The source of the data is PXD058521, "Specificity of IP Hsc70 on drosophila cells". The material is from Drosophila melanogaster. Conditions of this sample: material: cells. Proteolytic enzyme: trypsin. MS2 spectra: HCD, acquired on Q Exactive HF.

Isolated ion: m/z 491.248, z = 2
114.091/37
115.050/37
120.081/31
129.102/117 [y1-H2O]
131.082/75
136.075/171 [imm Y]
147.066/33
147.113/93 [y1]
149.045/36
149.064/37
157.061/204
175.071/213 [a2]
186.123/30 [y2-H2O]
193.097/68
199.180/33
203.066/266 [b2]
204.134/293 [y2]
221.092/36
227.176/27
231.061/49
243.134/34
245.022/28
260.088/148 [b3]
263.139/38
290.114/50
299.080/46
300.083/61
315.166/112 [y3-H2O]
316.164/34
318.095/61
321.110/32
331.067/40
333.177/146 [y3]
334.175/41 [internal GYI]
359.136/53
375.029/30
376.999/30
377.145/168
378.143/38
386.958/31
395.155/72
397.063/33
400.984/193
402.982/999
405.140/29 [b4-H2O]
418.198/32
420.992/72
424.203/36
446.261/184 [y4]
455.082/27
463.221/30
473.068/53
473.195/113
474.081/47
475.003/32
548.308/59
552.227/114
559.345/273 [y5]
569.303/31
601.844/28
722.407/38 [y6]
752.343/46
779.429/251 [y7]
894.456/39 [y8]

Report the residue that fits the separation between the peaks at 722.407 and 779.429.
The distance between the peaks is 57.022, which fits the residue mass of glycine (G), 57.021.

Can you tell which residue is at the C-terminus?
Lysine, K.

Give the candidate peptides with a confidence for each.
{"SDGYILEGK": "confident"}

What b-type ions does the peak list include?
b2 and b3.

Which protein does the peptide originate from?
Small ribosomal subunit protein eS8 (RpS8, Q8MLY8), residues 187 to 195.

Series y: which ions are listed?
y1, y2, y3, y4, y5, y6, y7 and y8.